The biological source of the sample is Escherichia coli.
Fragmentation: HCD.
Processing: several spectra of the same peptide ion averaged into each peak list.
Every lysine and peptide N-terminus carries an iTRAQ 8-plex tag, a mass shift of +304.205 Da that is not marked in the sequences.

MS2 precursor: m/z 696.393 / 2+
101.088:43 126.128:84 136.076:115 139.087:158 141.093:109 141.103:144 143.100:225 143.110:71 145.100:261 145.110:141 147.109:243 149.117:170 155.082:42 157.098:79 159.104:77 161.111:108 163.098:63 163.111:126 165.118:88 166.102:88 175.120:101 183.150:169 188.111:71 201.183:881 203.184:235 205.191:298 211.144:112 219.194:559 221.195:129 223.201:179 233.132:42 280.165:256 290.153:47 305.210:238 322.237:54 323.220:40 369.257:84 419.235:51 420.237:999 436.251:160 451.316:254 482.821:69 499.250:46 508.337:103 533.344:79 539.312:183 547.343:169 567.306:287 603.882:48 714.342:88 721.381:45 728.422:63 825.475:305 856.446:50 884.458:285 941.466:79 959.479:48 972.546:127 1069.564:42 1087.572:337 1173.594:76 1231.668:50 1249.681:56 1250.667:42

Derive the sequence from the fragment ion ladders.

Precursor m/z 696.393, charge 2+, neutral mass 1390.771 Da.

Take water plus a proton (19.018) as the start and read the y series from the C-terminus:
y1 451.316: +432.298 = K(+304.21)
y2 508.337: +57.021 = G
y4 728.422: +220.085 = tentatively G + Y, order unknown
y5 825.475: +97.053 = P
y6 972.546: +147.071 = F
The whole peptide (MH+) lies 419.23 above the last y ion, matching D with the terminal +304.21

Stepping through the b ions from the N-terminus, beginning from a proton (1.007):
b1 420.237: +419.230 = D with the terminal +304.21
b2 567.306: +147.069 = F
b4 721.381: +154.075 = tentatively G + P, order unknown
b6 941.466: +220.085 = tentatively G + Y, order unknown
MH+ - H2O - last b ion: 432.30 = K(+304.21)

The complement of y 728.422 lies 57.02 from b 721.381: G
The complement of y 508.337 lies 163.07 from b 721.381: Y

Peptide: DFPGYGK | calculated mass: 1390.771 Da.

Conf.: confident
Peak labels: 136.076 -> imm. Y | 305.210 -> intact tag | 420.237 -> b1+ | 451.316 -> y1+ | 508.337 -> y2+ | 539.312 -> a2+ | 567.306 -> b2+ | 721.381 -> b4+ | 728.422 -> y4+ | 825.475 -> y5+ | 941.466 -> b6+ | 972.546 -> y6+